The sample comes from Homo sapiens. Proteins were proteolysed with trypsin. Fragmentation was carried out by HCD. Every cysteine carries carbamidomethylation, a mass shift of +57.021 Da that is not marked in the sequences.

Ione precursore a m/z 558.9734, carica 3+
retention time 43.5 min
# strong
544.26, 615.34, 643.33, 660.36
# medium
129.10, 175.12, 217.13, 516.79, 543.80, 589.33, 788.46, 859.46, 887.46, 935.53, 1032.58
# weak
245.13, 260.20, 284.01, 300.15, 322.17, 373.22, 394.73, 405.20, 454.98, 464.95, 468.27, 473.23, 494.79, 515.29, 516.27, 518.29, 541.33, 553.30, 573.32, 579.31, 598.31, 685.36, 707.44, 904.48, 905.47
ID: RAMGGAVPFKAALTER (very strong)
Precursor mass error: -3.1 ppm
Explained intensity: 86%
Protein: Phosphoserine phosphatase (PSPH, P78330)
Fragment ions:
ion	m/z
y1	175.12
internal PF-CO	217.13
internal PF	245.13
b7++	322.17
internal PFK	373.22
y7++	394.73
y3	405.20
y8++	468.27
b5	473.23
internal PFKAA	515.29
a6	516.27
y9++	516.79
y4	518.29
b11++	543.80
b6	544.26
parent-NH3+++	553.30
b12++	579.31
y5	589.33
a7	615.34
b7	643.33
y6	660.36
y7	788.46
a9	859.46
b9	887.46
y8	935.53
y9	1032.58